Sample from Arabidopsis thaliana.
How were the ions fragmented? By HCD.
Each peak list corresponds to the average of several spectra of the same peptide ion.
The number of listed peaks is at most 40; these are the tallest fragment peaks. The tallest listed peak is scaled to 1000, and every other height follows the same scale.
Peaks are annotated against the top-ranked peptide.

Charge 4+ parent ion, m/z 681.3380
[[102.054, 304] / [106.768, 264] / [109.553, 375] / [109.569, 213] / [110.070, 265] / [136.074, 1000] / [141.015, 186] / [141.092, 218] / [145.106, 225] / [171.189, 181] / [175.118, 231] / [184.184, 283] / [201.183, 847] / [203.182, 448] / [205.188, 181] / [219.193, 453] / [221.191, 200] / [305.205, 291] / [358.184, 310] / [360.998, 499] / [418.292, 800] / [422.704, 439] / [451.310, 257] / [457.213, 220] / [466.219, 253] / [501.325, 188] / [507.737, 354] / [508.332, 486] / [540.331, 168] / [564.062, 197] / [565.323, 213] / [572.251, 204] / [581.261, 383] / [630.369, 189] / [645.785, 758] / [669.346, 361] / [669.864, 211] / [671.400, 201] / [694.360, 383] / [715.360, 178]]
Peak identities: 136.074 (imm(Y)), 645.785 (b9^2), 508.332 (y2), 422.704 (b5^2), 581.261 (b8^2), 507.737 (b7-H2O^2), 358.184 (b4^2), 102.054 (imm(E)), 305.205 (tag ion), 110.070 (imm(H)), 451.310 (y1), 466.219 (b6^2), 457.213 (b6-H2O^2), 572.251 (b8-H2O^2), 671.400 (y3), 715.360 (b4)
ID: (+304.21)-ASHDESTEEAIEFATQ(+0.98)YGK(+304.21) (0.90)
Mods: an iTRAQ 8-plex tag on the N-terminus, deamidation on Q16 and an iTRAQ 8-plex tag on K19 | Explained intensity: 44% | Backbone bonds with an ion: 8 of 18 | Stretches of unproven order: A1-D4, T7-E8, A10-Q16